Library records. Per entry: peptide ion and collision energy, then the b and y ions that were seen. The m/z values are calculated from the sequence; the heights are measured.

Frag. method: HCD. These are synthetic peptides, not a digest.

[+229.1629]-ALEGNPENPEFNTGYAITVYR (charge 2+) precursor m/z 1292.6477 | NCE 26
175.119 : 19 <y1>; 301.207 : 17 <b1>;
338.182 : 14 <y2>; 414.291 : 16 <b2>;
437.251 : 8 <y3>; 538.298 : 25 <y4>;
543.334 : 55 <b3>; 600.355 : 15 <b4>;
651.382 : 9 <y5>; 714.398 : 100 <b5>;
722.420 : 10 <y6>; 940.494 : 36 <b7>;
942.504 : 13 <y8>; 1043.552 : 9 <y9>;
1054.537 : 84 <b8>; 1142.548 : 8 <y20++>;
1157.595 : 14 <y10>; 1304.663 : 9 <y11>;
1530.759 : 36 <y13>; 1644.802 : 10 <y14>

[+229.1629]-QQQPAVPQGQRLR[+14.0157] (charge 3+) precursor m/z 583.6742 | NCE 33
189.135 : 54 <y1>; 358.229 : 34 <b1>;
434.759 : 100 <y7++>; 484.293 : 9 <y8++>;
486.287 : 29 <b2>; 568.338 : 48 <y10++>;
614.346 : 98 <b3>; 632.368 : 12 <y11++>;
696.397 : 43 <y12++>; 724.402 : 27 <b11++>;
780.944 : 20 <b12++>; 782.436 : 67 <b5>;
868.511 : 82 <y7>; 881.504 : 65 <b6>

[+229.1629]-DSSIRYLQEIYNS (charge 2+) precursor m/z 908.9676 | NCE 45
106.050 : 3 <y1>; 220.093 : 13 <y2>;
345.197 : 67 <b1>; 383.156 : 1 <y3>;
432.229 : 30 <b2>; 476.258 : 10 <b6++>;
519.261 : 100 <b3>; 532.801 : 12 <b7++>;
596.830 : 37 <b8++>; 632.345 : 45 <b4>;
661.351 : 43 <b9++>; 717.893 : 3 <b10++>;
788.446 : 9 <b5>; 951.510 : 3 <b6>;
1064.594 : 9 <b7>; 1192.652 : 6 <b8>;
1321.695 : 9 <b9>; 1385.706 : 3 <y11>;
1472.738 : 4 <y12>

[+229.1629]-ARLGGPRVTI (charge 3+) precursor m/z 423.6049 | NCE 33
132.102 : 71 <y1>; 229.158 : 100 <b2++>;
233.150 : 79 <y2>; 285.700 : 7 <b3++>;
293.190 : 7 <y5++>; 301.207 : 18 <b1>;
314.211 : 14 <b4++>; 321.700 : 4 <y6++>;
332.218 : 7 <y3>; 342.721 : 64 <b5++>;
391.248 : 7 <b6++>; 457.308 : 4 <b2>;
469.298 : 14 <b7++>; 484.804 : 7 <y9++>;
488.319 : 11 <y4>; 518.833 : 4 <b8++>;
585.372 : 39 <y5>; 642.393 : 32 <y6>;
699.415 : 71 <y7>; 781.488 : 4 <b6>;
812.499 : 29 <y8>

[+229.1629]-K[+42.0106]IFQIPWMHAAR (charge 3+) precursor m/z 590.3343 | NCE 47
175.119 : 15 <y1>; 200.642 : 6 <b1++>;
227.630 : 4 <y4++>; 246.156 : 4 <y2>;
317.193 : 10 <y3>; 330.718 : 1 <b3++>;
400.276 : 100 <b1>; 454.252 : 16 <y4>;
513.360 : 83 <b2>; 585.293 : 19 <y5>;
660.428 : 33 <b3>; 771.372 : 12 <y6>;
788.487 : 23 <b4>; 868.425 : 23 <y7>;
901.571 : 1 <b5>

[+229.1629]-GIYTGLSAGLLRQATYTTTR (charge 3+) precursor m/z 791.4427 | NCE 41
175.119 : 100 <y1>; 276.167 : 13 <y2>;
287.192 : 69 <b1>; 377.214 : 9 <y3>;
400.276 : 52 <b2>; 478.262 : 14 <y4>;
563.339 : 32 <b3>; 641.325 : 15 <y5>;
664.387 : 25 <b4>; 690.883 : 8 <y12++>;
716.430 : 16 <b12++>; 721.408 : 78 <b5>;
780.459 : 10 <b13++>; 813.410 : 21 <y7>;
815.978 : 9 <b14++>; 834.492 : 32 <b6>;
854.971 : 11 <y16++>; 866.501 : 18 <b15++>;
905.495 : 12 <y17++>; 921.524 : 16 <b7>;
941.469 : 32 <y8>; 987.026 : 15 <y18++>;
992.561 : 11 <b8>; 1049.583 : 33 <b9>;
1099.605 : 10 <b19++>; 1162.667 : 9 <b10>

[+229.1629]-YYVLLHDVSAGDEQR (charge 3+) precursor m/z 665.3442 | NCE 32
175.119 : 16 <y1>; 303.178 : 24 <y2>;
393.234 : 8 <b1>; 432.220 : 27 <y3>;
509.800 : 20 <b6++>; 556.297 : 19 <b2>;
557.250 : 31 <y10++>; 567.313 : 100 <b7++>;
604.269 : 21 <y5>; 613.792 : 3 <y11++>;
616.847 : 22 <b8++>; 655.365 : 51 <b3>;
660.363 : 18 <b9++>; 675.306 : 21 <y6>;
762.338 : 73 <y7>; 768.449 : 94 <b4>;
781.906 : 6 <b12++>; 846.428 : 4 <b13++>;
861.406 : 54 <y8>; 881.533 : 76 <b5>;
976.433 : 64 <y9>; 1018.592 : 2 <b6>;
1113.492 : 20 <y10>

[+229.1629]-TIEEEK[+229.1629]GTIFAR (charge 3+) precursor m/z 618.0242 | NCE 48
175.119 : 100 <y1>; 246.156 : 15 <y2>;
331.218 : 65 <b1>; 393.224 : 13 <y3>;
444.302 : 31 <b2>; 506.309 : 9 <y4>;
511.321 : 3 <y7++>; 573.345 : 32 <b3>;
575.843 : 2 <y8++>; 594.847 : 10 <b6++>;
607.356 : 4 <y5>; 623.358 : 15 <b7++>;
640.364 : 2 <y9++>; 664.378 : 11 <y6>;
673.882 : 10 <b8++>; 702.387 : 20 <b4>;
730.424 : 3 <b9++>; 761.427 : 1 <y11++>;
831.430 : 11 <b5>; 839.477 : 2 <b11++>;
1021.636 : 1 <y7>

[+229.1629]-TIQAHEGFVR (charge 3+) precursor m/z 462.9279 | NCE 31
175.119 : 19 <y1>; 274.187 : 2 <y2>;
331.218 : 11 <b1>; 372.693 : 42 <y6++>;
390.732 : 28 <b5++>; 408.212 : 7 <y7++>;
421.256 : 5 <y3>; 444.302 : 32 <b2>;
455.253 : 23 <b6++>; 478.277 : 73 <y4>;
483.764 : 17 <b7++>; 528.783 : 2 <y9++>;
557.298 : 11 <b8++>; 572.361 : 59 <b3>;
606.832 : 4 <b9++>; 607.320 : 100 <y5>;
643.398 : 78 <b4>; 744.379 : 25 <y6>;
780.457 : 1 <b5>; 815.416 : 12 <y7>;
943.474 : 2 <y8>

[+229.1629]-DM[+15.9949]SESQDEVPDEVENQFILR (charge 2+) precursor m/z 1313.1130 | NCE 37
175.119 : 55 <y1>; 288.203 : 16 <y2>;
345.197 : 100 <b1>; 401.287 : 12 <y3>;
492.233 : 12 <b2>; 548.355 : 13 <y4>;
579.265 : 7 <b3>; 676.414 : 12 <y5>;
708.307 : 18 <b4>; 790.457 : 52 <y6>;
795.339 : 13 <b5>; 919.500 : 17 <y7>;
923.398 : 10 <b6>; 1018.568 : 30 <y8>;
1038.425 : 21 <b7>; 1147.611 : 77 <y9>;
1167.467 : 24 <b8>; 1262.638 : 8 <y10>;
1266.536 : 18 <b9>; 1359.690 : 96 <y11>;
1458.759 : 14 <y12>; 1587.801 : 18 <y13>

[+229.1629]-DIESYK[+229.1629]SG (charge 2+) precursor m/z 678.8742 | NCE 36
345.197 : 100 <b1>; 458.281 : 37 <b2>;
520.329 : 33 <y3>; 587.324 : 67 <b3>;
597.842 : 82 <b6++>; 641.358 : 35 <b7++>;
674.356 : 34 <b4>; 683.393 : 22 <y4>;
770.425 : 57 <y5>; 837.419 : 23 <b5>;
899.467 : 39 <y6>; 1012.551 : 40 <y7>

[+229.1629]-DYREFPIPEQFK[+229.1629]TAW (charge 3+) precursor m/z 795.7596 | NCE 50
205.097 : 11 <y1>; 276.134 : 7 <y2>;
332.684 : 57 <b3++>; 345.197 : 100 <b1>;
397.206 : 32 <b4++>; 470.740 : 15 <b5++>;
508.260 : 32 <b2>; 519.266 : 38 <b6++>;
575.808 : 5 <b7++>; 624.335 : 3 <b8++>;
664.362 : 11 <b3>; 688.856 : 5 <b9++>;
734.440 : 8 <y4>; 793.404 : 7 <b4>;
881.508 : 2 <y5>; 940.473 : 3 <b5>;
1037.525 : 2 <b6>; 1376.705 : 2 <b9>